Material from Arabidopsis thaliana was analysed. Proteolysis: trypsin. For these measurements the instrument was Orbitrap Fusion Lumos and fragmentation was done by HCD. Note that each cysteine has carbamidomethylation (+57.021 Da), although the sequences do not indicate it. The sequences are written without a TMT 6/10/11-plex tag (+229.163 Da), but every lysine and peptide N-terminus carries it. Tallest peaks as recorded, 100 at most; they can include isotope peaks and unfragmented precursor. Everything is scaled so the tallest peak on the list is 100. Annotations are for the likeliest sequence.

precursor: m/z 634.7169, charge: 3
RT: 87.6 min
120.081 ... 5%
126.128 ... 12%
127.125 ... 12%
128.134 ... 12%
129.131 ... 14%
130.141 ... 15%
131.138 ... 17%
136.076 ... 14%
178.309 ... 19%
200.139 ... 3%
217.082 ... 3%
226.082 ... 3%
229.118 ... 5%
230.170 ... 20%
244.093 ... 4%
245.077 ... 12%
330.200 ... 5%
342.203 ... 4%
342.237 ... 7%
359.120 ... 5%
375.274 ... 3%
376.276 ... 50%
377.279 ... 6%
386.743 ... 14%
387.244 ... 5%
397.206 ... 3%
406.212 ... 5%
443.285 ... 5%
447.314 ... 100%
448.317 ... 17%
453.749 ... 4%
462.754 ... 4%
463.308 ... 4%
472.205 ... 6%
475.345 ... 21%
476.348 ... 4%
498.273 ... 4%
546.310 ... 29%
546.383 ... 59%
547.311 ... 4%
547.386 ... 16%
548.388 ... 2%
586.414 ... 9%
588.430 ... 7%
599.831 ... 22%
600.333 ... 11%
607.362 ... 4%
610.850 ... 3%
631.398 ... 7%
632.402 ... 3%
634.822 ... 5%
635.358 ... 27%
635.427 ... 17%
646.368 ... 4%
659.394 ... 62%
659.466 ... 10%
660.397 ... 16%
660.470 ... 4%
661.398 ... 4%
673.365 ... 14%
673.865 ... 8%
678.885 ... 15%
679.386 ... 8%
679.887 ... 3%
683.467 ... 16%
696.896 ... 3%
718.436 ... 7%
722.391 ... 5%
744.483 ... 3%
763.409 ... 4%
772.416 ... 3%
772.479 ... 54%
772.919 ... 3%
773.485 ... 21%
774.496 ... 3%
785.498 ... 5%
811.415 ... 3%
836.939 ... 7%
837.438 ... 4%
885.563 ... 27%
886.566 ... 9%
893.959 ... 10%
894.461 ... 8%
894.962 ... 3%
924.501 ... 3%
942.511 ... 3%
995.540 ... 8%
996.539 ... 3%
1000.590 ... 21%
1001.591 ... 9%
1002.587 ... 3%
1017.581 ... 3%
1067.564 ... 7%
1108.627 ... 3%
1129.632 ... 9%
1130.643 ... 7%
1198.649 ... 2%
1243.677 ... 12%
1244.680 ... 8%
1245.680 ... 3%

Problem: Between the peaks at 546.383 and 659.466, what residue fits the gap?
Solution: Delta = 113.083; match: leucine or isoleucine (L/I) (residue mass 113.084).

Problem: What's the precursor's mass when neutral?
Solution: The m/z less the proton mass (1.00728), all multiplied by 3, is 1901.129 Da.

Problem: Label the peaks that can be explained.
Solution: 376.276 y(1); 447.314 y(2); 546.383 y(3); 659.466 y(4); 1017.581 y(7); 546.310 b(3); 659.394 b(4); 772.479 b(5); 885.563 b(6); 1000.590 b(7); 1129.632 b(8); 1243.677 b(9); 631.398 a(4); 744.483 a(5); 217.082 int. DE-CO; 226.082 int. EN-H2O; 229.118 int. LD; 244.093 int. EN; 245.077 int. DE; 342.203 int. LLD; 359.120 int. DEN; 472.205 int. LDEN; 230.170 intact tag; 126.128 reporter ion; 127.125 reporter ion; 128.134 reporter ion; 129.131 reporter ion; 130.141 reporter ion; 131.138 reporter ion; 377.279 y(1) isotope; 448.317 y(2) isotope; 547.311 b(3) isotope; 547.386 y(3) isotope; 548.388 y(3) 2nd isotope; 632.402 a(4) isotope; 660.397 b(4) isotope; 660.470 y(4) isotope; 661.398 b(4) 2nd isotope; 773.485 b(5) isotope; 886.566 b(6) isotope; 1001.591 b(7) isotope; 1002.587 b(7) 2nd isotope; 1130.643 b(8) isotope; 1244.680 b(9) isotope; 1245.680 b(9) 2nd isotope

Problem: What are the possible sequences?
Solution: TTNILLDENLVAK
Estimated confidence: 99%

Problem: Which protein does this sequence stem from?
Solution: Probable receptor-like protein kinase At5g61350 (At5g61350, Q9FLJ8), residues 658 to 670; number of other genes with the same peptide: 4.

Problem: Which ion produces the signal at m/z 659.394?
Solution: The peak at m/z 659.394 is b(4): the first 4 residues (TTNI), charge 1+.

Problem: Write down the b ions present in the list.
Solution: b3, b4, b5, b6, b7, b8 and b9.

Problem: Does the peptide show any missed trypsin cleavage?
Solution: None present.